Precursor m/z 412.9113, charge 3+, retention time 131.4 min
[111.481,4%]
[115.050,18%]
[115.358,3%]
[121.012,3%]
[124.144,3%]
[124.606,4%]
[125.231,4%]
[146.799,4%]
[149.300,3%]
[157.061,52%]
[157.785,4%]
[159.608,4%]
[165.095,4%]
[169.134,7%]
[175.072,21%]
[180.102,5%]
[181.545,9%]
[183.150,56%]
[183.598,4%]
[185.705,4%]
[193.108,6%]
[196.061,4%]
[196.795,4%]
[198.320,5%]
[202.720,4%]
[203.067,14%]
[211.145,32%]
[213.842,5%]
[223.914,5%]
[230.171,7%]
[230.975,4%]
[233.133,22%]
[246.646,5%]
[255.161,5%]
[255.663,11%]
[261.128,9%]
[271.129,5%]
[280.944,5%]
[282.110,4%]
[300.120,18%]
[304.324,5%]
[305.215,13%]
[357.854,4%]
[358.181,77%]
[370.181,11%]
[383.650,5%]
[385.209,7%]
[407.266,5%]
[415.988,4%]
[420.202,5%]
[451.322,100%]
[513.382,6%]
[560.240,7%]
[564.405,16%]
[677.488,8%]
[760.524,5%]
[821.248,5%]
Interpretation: SDPIM(+15.99)LLK(+304.21)
Probability correct: 99%
Modified residues: oxidation on M5 and a TMTpro tag on K8; Formula: C49[13C]7H98N10[15N]2O16S; Theoretical neutral mass: 1235.7120 Da; Backbone bonds with an ion: 5 of 7; From protein: Pyruvate dehydrogenase E1 component subunit alpha, somatic form, mitochondrial (Pdha1, P35486); Organism: Mus musculus; Observed mass: 1235.712 Da
Peak assignments:
ion	m/z
y1+	451.322
y2+	564.405
y3+	677.488
b2+	203.067
b3+	300.120
b5+	560.240
y4-CH4SO+	760.524
b3-H2O+	282.110
a2+	175.072
int(PIM(+15.99))	358.181
cleaved tag	305.215

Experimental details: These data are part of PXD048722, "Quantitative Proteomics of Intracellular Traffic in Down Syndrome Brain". Sample origin: Mus musculus. Experimental condition: strain: Ts65Dn x B6C3F1 offspring; material: cerebral cortex synaptic fraction; extract: Triton-insoluble synaptic fraction. The protein sample was treated with trypsin for digestion. Tandem mass spectra were obtained on Orbitrap Fusion.